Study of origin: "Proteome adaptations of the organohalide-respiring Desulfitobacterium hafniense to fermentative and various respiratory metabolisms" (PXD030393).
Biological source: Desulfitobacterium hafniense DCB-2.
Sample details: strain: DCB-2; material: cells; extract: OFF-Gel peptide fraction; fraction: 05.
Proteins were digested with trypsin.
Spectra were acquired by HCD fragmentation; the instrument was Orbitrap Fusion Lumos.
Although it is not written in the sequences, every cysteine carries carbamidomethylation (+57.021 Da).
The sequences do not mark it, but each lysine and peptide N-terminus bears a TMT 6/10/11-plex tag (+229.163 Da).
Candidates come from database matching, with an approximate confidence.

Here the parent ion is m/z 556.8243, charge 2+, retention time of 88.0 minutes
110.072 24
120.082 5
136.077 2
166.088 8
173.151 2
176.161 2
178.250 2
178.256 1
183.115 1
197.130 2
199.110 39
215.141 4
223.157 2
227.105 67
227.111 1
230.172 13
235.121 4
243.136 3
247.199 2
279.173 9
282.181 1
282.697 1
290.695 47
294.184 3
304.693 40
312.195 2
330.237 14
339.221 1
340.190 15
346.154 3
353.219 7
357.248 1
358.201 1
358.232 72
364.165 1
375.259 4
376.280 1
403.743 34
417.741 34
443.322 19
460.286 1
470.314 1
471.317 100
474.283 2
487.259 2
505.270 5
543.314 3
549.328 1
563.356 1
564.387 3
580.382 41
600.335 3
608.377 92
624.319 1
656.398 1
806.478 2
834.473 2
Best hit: QLHPELF
Reliability: high, 98%
Formula: C50[13C]4H82N11[15N]O13
Theoretical neutral mass: 1111.6229 Da
Bond coverage: 6 of 6
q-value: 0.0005
Source protein: Phosphoglycerate mutase (Dhaf_2989, B8FYT9)
Species: Desulfitobacterium hafniense
Precursor neutral mass: 1111.634 Da
Cleavage: one end was not made by the enzyme
Peak identities:
110.072 24 immonium H
120.082 5 immonium F
136.077 2 ?
166.088 8 y1
173.151 2 ?
176.161 2 ?
178.250 2 ?
178.256 1 ?
183.115 1 ?
197.130 2 ?
199.110 39 internal-PE-CO
215.141 4 internal-EL-CO
223.157 2 ?
227.105 67 internal-PE
227.111 1 ?
230.172 13 intact tag
235.121 4 internal-HP
243.136 3 internal-EL
247.199 2 ?
279.173 9 y2
282.181 1 ?
282.697 1 ?
290.695 47 ?
294.184 3 ?
304.693 40 ?
312.195 2 ?
330.237 14 a1
339.221 1 ?
340.190 15 internal-PEL
346.154 3 internal-HPE-H2O
353.219 7 b4(2+)
357.248 1 ?
358.201 1 ?
358.232 72 b1
364.165 1 internal-HPE
375.259 4 ?
376.280 1 ?
403.743 34 ?
417.741 34 b5(2+)
443.322 19 a2
460.286 1 ?
470.314 1 ?
471.317 100 b2
474.283 2 b6(2+)
487.259 2 y4-H2O
505.270 5 y4
543.314 3 ?
549.328 1 ?
563.356 1 ?
564.387 3 ?
580.382 41 a3
600.335 3 ?
608.377 92 b3
624.319 1 y5-H2O
656.398 1 ?
806.478 2 a5
834.473 2 b5